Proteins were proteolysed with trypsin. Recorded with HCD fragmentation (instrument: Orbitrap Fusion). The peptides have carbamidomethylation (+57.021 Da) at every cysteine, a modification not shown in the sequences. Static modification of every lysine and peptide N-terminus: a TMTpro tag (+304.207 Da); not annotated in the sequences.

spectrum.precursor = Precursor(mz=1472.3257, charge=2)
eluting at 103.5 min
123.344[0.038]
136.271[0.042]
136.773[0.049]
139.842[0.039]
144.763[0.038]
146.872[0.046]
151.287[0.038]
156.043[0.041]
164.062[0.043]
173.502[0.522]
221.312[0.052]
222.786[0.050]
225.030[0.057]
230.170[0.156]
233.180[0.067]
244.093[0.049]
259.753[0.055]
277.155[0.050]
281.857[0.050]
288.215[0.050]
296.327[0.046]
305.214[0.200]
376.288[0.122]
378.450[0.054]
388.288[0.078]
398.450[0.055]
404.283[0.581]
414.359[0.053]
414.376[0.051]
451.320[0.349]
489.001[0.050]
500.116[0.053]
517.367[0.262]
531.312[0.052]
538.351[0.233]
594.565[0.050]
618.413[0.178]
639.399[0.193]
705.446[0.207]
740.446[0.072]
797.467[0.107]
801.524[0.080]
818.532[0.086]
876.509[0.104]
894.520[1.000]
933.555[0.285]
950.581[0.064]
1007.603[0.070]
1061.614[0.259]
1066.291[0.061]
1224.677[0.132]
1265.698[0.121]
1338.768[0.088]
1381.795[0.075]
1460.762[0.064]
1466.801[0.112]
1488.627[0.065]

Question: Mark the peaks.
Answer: 451.320 [y1 +K]; 538.351 [y2 +S]; 639.399 [y3 +T]; 740.446 [y4 +T]; 797.467 [y5 +G]; 894.520 [y6 +P]; 1007.603 [y7 +L]; 1265.698 [y10 +GNS]; 404.283 [b1 +V]; 517.367 [b2 +L]; 618.413 [b3 +T]; 705.446 [b4 +S]; 818.532 [b5 +L]; 933.555 [b6 +D]; 1061.614 [b7 +Q]; 1224.677 [b8 +Y]; 1466.801 [b10 +LE]; 876.509 [y6-H2O]; 376.288 [a1]; 244.093 [internal-DQ]; 277.155 [internal-YL]; 305.214 [cleaved tag]

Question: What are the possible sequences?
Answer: VLTSLDQYLELVGNSLPGTTSK
Match confidence: almost certain, 99%

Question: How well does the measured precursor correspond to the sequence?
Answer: The error is -3.2 ppm relative to the theoretical m/z of 1472.3304.

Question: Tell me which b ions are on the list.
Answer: b1, b2, b3, b4, b5, b6, b7, b8 and b10.

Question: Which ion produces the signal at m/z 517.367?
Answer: m/z: 517.367 | Ion: b2 | Description: the first 2 residues (VL), charge 1+

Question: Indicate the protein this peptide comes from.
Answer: Protein Niban 2 (Niban2, B4F7E8), residues 124 to 145.